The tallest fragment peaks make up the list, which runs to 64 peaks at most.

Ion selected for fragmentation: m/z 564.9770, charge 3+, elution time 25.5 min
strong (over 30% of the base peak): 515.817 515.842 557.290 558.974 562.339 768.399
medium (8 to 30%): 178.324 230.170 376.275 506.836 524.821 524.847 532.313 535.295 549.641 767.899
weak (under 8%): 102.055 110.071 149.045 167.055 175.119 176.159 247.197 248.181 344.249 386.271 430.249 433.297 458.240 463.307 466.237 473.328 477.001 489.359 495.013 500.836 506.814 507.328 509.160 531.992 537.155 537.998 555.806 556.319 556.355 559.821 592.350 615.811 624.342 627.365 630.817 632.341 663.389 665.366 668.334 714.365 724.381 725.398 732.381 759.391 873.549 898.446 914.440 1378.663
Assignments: y1 +K(tmt) at 376.28 | y2 +S at 463.31 | y3 +E at 592.35 | y4 +A at 663.39 | y8++ at 559.82 | y9++ +E at 624.34 | b6++ at 466.24 | b9++ +VAE at 615.81 | b4-NH3 at 714.37 | b6-NH3 at 914.44 | parent-H2O+++ at 558.97 | immonium E at 102.06 | cleaved tag at 230.17
Proposed peptide: (tmt)-SEERAEVAESK(tmt)
Posterior probability: 0.90
Modifications: a TMT 6/10/11-plex tag on the N-terminus and a TMT 6/10/11-plex tag on K11 | Monoisotopic mass: 1691.9096 Da | Mass error: -0.2 ppm | Explained intensity: 19% | Source protein: Tropomyosin beta chain (Tpm2, P58774) | Location: 179-189 | Taxon: Mus musculus | Measured neutral mass: 1691.909 Da | Stretches of unproven order: S1-E2, R4-E6

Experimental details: Sample organism: Mus musculus. Recorded for this sample: strain: C57BL/6J; material: quadriceps muscle; extract: TiO2 phosphopeptide enrichment (acetyl-lysine flow-through); sex: female; mixed groups: young, aged, aged + Corylin, pooled reference. The protease here was trypsin. Data acquired on Orbitrap Fusion Lumos.